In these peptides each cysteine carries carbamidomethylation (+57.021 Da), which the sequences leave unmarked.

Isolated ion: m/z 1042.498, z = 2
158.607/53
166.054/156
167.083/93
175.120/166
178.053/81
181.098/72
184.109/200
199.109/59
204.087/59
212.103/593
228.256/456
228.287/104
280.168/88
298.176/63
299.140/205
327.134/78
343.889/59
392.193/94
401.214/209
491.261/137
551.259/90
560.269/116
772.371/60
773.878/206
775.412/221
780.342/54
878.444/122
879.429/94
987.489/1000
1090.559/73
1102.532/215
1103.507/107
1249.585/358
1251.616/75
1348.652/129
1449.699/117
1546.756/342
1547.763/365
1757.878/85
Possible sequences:
1) YYPNPTVFDPDNFLPER - confident, 99%
Mods: none; Molecular formula: C98H134N22O29; Cleavages seen: 9 of 16; Observed mass: 2082.981 Da; Order not fixed by the main ion series: P3-N4, F8-D9, P10-D11, N12-L14, P15-E16
Fragment annotation: 175.120 = y1, 181.098 = internal PT-H2O, 184.109 = internal PN-CO, 199.109 = internal PT, 212.103 = internal PN, 280.168 = internal PTV-H2O, 298.176 = internal PTV, 299.140 = a2, 327.134 = b2, 401.214 = y3, 560.269 = internal PTVFD, 773.878 = y13++, 775.412 = y6, 879.429 = y15++, 987.489 = y8, 1249.585 = y10, 1348.652 = y11, 1449.699 = y12, 1546.756 = y13, 1547.763 = y13 iso1

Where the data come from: This one is from Temnothorax nylanderi. Digested with trypsin. Instrument: Q Exactive HF, HCD.